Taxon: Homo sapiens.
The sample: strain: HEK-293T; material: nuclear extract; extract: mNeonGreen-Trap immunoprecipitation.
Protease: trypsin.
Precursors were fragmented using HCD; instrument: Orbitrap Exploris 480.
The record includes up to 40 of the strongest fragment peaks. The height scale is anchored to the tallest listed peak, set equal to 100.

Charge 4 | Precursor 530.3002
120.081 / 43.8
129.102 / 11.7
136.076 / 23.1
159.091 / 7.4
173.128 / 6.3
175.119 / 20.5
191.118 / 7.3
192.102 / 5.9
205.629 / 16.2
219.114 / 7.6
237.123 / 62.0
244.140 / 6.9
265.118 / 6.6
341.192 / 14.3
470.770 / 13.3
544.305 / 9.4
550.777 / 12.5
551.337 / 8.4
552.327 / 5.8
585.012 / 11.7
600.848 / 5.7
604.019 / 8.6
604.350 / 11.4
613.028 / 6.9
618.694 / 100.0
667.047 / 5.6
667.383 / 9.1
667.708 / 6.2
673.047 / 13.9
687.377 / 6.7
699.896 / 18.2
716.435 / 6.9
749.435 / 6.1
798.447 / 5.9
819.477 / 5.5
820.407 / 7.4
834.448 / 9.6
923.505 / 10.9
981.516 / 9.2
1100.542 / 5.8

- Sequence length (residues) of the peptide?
  18 residues in total.

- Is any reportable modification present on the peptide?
  The answer is no.

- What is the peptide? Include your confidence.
  TYTVRVPTIFPLRGVNER
Certainty: 99%

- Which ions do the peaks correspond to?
  175.12 y1 | 244.14 y6(3+) | 470.77 y8(2+) | 544.31 y9(2+) | 600.85 y10(2+) | 699.90 y12(2+) | 749.44 y13(2+) | 585.01 y15(3+) | 618.69 y16(3+) | 673.05 y17(3+) | 265.12 b2 | 923.51 y8-NH3 | 237.12 a2 | 120.08 immonium F | 136.08 immonium Y
Likely interfering peptide: SRPPLQDDLLFFEKAPSR/4 at m/z 529.78, with 341.19 b3 | 687.38 y6 | 834.45 y7 | 981.52 y8